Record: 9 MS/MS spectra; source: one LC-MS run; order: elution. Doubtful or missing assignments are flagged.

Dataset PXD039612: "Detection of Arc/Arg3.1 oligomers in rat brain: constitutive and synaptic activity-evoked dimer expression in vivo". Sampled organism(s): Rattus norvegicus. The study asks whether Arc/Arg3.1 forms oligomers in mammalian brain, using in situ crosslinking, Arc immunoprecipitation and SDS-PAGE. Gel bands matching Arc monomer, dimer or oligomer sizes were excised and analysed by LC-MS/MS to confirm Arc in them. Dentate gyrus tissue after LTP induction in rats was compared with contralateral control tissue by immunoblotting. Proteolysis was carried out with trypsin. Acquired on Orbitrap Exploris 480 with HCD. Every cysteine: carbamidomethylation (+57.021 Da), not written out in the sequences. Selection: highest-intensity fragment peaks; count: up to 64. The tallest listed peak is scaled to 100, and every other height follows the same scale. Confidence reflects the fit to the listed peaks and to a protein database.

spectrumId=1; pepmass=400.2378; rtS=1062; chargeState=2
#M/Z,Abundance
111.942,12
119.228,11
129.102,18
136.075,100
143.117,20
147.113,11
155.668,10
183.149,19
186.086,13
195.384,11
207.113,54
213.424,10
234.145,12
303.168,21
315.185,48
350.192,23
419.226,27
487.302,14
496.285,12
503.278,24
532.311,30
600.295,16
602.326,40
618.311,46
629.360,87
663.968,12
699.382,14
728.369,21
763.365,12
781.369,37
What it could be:
  AVPLNASK [90%]
Mods: none; Calculated monoisotopic mass: 798.4600 Da; Precursor mass error: +1.4 ppm; Explained intensity: 32%; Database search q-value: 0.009; Organism: Rattus norvegicus
Marked peaks:
y1 +K: 147.11
y2 +S: 234.15
y4 +NA: 419.23
y5 +L: 532.31
y6 +P: 629.36
y6++: 315.19
y1-H2O: 129.10
a2: 143.12

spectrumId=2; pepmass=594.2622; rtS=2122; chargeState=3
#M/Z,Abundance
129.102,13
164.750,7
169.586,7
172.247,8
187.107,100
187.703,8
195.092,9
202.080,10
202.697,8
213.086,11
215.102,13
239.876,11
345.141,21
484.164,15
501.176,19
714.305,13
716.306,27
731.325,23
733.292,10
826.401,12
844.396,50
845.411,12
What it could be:
  VSQESEM(+15.99)EVVNCPEK [60%]
Marked peaks:
y7: 845.41
b2 +VS: 187.11
y1-H2O: 129.10
int(SQE): 345.14
int(NCPE): 501.18

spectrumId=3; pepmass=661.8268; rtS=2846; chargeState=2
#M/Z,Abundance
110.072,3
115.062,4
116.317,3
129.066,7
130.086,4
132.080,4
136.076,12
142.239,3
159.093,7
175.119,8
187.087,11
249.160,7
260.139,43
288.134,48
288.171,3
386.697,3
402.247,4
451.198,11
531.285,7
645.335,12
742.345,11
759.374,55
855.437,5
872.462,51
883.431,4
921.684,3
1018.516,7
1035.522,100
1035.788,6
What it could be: unidentified

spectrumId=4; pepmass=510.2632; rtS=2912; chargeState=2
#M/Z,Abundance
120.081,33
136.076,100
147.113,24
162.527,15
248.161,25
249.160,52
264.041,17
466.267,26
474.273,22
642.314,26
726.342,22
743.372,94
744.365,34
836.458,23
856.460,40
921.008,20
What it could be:
  YLNYFATK [90%]
Mods: none; Calculated monoisotopic mass: 1018.5124 Da; Precursor mass error: -0.5 ppm; Explained intensity: 73%; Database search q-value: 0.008
Marked peaks:
y1 +K: 147.11
y2 +T: 248.16
y4 +FA: 466.27
y6 +NY: 743.37
y7 +L: 856.46
y6-NH3: 726.34
a2: 249.16
immonium F: 120.08
immonium Y: 136.08

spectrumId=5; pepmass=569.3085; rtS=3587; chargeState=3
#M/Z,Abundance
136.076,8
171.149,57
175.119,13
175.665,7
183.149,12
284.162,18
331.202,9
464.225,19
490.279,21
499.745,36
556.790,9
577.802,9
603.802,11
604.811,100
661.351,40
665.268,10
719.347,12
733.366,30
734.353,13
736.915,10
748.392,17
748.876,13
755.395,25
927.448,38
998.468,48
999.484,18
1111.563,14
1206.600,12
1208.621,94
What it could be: none found

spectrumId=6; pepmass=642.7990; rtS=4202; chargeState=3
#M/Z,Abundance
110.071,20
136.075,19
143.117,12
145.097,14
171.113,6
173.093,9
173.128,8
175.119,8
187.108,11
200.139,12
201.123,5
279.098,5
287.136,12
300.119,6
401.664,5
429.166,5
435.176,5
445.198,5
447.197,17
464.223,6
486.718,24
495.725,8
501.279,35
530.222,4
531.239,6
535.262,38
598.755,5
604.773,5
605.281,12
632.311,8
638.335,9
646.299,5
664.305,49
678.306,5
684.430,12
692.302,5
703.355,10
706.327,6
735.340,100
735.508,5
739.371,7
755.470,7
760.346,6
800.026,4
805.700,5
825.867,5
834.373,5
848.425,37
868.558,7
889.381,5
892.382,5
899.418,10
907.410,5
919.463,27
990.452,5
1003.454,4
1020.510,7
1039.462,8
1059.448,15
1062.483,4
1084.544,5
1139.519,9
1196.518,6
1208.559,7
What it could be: no confident match

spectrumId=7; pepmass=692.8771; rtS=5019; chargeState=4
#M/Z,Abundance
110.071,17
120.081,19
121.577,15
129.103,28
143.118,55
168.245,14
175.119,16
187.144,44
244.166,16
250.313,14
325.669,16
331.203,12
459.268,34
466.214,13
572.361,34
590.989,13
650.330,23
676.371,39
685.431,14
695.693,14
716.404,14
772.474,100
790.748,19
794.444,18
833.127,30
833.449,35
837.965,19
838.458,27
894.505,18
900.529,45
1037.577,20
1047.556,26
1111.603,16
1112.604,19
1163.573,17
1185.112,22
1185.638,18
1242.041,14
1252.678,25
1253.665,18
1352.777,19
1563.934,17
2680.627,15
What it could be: unidentified

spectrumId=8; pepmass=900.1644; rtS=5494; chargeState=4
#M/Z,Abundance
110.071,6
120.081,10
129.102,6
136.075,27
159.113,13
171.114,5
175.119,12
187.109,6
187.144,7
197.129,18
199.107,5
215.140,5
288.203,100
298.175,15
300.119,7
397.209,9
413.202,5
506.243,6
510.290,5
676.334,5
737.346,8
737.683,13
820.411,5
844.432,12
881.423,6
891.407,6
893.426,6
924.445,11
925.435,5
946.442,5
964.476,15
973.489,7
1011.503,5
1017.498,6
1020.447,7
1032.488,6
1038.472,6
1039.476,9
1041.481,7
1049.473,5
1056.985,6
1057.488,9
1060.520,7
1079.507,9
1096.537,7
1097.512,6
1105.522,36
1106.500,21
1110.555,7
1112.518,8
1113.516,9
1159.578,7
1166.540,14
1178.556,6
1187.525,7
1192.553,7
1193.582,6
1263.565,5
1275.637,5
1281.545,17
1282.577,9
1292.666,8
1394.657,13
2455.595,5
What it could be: no confident match

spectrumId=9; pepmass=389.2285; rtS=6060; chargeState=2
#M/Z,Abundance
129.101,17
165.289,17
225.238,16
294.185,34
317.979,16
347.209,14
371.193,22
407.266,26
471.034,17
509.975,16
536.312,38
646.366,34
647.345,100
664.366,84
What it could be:
  LAGEFLK [60%]
Marked peaks:
y3 +FLK: 407.27
y4 +E: 536.31
y6 +AG: 664.37
b4: 371.19
y1-H2O: 129.10
y6-H2O: 646.37
y6-NH3: 647.35